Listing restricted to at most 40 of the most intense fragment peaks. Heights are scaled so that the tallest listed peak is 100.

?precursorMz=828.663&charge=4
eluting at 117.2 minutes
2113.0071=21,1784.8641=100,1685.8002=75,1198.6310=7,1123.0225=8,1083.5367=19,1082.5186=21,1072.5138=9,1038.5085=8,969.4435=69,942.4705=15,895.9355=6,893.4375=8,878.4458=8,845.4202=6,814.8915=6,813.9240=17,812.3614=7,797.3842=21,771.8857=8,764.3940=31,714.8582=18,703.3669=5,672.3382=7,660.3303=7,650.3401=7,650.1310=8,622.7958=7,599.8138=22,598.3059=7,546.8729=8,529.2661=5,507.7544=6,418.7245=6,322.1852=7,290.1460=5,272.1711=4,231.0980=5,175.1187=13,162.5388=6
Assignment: AIHGKDGKDYITEVVGSSMQLIGDHQLEDR, probability 0.99
Elemental formula: C141H227N41O49S
Intensity explained: 74%
Bonds covered: 15 of 29
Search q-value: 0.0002
Measured neutral mass: 3310.623 Da
Order taken from the database: A1-H3, G4-G7, K8-I11, S17-Q20, G23-D24, Q26-E28
Peak annotations:
2113.0071=21 none,1784.8641=100 y16+,1685.8002=75 y15+,1198.6310=7 b11+,1123.0225=8 none,1083.5367=19 none,1082.5186=21 y9+,1072.5138=9 none,1038.5085=8 none,969.4435=69 y8+,942.4705=15 y17++,895.9355=6 none,893.4375=8 none,878.4458=8 y23+++,845.4202=6 none,814.8915=6 y14++,813.9240=17 b15++,812.3614=7 none,797.3842=21 y6+,771.8857=8 none,764.3940=31 b14++,714.8582=18 b13++,703.3669=5 none,672.3382=7 none,660.3303=7 y5+,650.3401=7 b12++,650.1310=8 none,622.7958=7 none,599.8138=22 b11++,598.3059=7 y10++,546.8729=8 none,529.2661=5 none,507.7544=6 none,418.7245=6 none,322.1852=7 b3+,290.1460=5 y2+,272.1711=4 none,231.0980=5 int TE,175.1187=13 y1+,162.5388=6 none

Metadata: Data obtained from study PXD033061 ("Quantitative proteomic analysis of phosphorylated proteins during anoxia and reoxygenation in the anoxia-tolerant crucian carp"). Species: Carassius carassius. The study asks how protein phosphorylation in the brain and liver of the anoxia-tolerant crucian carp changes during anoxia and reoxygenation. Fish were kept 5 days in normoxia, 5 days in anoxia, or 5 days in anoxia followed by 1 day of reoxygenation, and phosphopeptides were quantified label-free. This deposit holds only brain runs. Protein cleavage by trypsin. Tandem mass spectra were obtained on Q Exactive.